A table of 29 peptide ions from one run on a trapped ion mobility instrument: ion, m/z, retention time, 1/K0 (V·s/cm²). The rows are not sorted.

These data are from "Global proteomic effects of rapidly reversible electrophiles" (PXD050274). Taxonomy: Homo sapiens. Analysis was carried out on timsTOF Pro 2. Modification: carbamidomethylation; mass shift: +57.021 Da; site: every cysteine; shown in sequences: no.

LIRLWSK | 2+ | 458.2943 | 28.3 min | 0.817
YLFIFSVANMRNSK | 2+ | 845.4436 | 41.2 min | 1.115
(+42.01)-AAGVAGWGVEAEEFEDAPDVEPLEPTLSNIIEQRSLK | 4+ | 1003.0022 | 52.6 min | 1.158
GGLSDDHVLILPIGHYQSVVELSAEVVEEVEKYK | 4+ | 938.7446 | 53.6 min | 1.146
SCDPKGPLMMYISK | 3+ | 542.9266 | 32.9 min | 0.790
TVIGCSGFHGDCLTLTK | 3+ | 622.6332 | 30.1 min | 0.839
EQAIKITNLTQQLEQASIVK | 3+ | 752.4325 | 38.4 min | 1.019
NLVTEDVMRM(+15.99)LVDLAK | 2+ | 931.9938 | 47.4 min | 1.191
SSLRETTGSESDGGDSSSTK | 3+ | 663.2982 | 14.0 min | 0.801
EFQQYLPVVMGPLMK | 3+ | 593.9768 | 46.8 min | 0.839
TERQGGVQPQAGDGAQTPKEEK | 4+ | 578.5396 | 14.6 min | 0.859
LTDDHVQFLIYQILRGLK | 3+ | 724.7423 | 51.5 min | 0.953
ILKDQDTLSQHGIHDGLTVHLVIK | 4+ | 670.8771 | 30.4 min | 0.917
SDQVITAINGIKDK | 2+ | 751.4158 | 28.6 min | 1.052
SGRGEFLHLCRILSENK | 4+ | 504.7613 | 29.3 min | 0.801
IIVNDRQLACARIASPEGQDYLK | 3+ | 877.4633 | 30.8 min | 1.039
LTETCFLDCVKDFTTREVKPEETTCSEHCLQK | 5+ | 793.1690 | 36.5 min | 0.993
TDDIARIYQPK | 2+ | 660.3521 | 25.1 min | 0.976
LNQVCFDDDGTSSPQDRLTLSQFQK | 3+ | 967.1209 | 34.3 min | 0.912
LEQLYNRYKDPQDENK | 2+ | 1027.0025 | 21.5 min | 1.118
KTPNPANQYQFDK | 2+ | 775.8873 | 21.5 min | 1.010
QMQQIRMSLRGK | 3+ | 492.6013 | 21.9 min | 0.747
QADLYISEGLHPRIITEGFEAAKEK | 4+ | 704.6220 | 34.2 min | 0.955
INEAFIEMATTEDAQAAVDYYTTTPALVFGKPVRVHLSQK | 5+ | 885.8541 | 47.2 min | 1.079
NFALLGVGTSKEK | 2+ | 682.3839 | 30.3 min | 1.020
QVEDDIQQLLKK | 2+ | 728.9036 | 33.1 min | 1.021
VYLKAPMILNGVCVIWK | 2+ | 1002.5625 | 44.3 min | 1.207
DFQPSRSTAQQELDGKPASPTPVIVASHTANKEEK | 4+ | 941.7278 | 25.5 min | 1.155
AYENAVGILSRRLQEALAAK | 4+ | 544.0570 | 42.4 min | 0.784